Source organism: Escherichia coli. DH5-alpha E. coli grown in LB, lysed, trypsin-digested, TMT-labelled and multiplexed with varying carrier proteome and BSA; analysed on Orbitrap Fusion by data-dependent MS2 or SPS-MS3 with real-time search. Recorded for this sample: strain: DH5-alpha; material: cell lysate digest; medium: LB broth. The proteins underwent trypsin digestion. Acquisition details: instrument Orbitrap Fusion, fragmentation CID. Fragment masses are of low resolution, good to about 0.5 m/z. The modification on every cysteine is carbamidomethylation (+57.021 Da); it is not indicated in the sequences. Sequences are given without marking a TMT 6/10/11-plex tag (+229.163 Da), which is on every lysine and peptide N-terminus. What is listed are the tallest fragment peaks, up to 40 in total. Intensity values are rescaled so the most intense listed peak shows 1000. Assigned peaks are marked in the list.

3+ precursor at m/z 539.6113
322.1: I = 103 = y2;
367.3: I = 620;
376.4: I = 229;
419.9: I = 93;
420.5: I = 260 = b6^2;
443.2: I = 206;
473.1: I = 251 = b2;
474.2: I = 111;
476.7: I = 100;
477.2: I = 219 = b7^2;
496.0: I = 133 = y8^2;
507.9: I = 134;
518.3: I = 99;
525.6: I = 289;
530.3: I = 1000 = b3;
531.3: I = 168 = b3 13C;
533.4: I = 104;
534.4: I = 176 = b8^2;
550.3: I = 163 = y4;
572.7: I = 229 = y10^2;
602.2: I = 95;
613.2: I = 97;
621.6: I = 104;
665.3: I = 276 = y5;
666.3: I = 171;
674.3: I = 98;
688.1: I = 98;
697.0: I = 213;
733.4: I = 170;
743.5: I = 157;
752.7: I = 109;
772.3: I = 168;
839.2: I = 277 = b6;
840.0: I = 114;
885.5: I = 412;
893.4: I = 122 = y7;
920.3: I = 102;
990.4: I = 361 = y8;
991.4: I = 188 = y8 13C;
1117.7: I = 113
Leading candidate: DQGPPDLDDIFR 0.99
Modifications: only the fixed ones | Chemical formula: C68[13C]4H110N17[15N]O24 | Calculated monoisotopic mass: 1615.8045 Da | Precursor error: +4.7 ppm | Explained intensity: 48% | Backbone bonds with an ion: 8 of 11 | Source protein: Protein HflK (hflK, P0ABC8) | Protein positions: 35-46 | Organism: Escherichia coli | Precursor neutral mass: 1615.812 Da